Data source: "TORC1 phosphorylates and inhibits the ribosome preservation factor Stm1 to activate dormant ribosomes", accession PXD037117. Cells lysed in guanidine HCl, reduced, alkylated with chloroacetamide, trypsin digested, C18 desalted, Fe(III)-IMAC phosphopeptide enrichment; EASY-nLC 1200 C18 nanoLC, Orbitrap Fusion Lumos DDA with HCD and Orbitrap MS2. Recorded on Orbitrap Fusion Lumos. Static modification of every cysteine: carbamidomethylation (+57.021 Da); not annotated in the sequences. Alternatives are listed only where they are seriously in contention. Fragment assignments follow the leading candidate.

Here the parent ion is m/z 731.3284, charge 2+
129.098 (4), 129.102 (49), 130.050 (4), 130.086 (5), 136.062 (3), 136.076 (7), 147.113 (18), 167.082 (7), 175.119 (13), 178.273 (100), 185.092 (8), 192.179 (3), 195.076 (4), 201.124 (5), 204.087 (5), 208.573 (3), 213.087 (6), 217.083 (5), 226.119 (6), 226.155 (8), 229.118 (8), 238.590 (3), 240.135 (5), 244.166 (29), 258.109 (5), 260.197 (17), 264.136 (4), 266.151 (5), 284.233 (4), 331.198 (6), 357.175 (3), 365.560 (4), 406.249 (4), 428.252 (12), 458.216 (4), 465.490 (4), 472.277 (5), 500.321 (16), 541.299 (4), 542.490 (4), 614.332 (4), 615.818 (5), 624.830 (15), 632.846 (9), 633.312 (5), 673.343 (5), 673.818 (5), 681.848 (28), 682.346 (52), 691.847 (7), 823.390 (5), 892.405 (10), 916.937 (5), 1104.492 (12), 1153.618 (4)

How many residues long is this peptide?
Residue count: 12.

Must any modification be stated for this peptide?
Yes: phosphorylation on S8.

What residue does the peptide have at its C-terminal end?
Residue: lysine (K).

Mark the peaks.
129.102 y1-H2O, 130.086 y1-NH3, 147.113 y1, 260.197 y2, 458.216 b3, 472.277 y4, 541.299 y5-H3PO4, 624.830 y11-H3PO4^2, 673.818 y11^2, 682.346 precursor-H3PO4^2, 823.390 b7, 892.405 b8-H3PO4, 1104.492 b10-H3PO4

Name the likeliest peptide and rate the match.
1. DWRGPPNS[Phospho]PDLK	high, 99%

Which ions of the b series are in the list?
b3 and b7.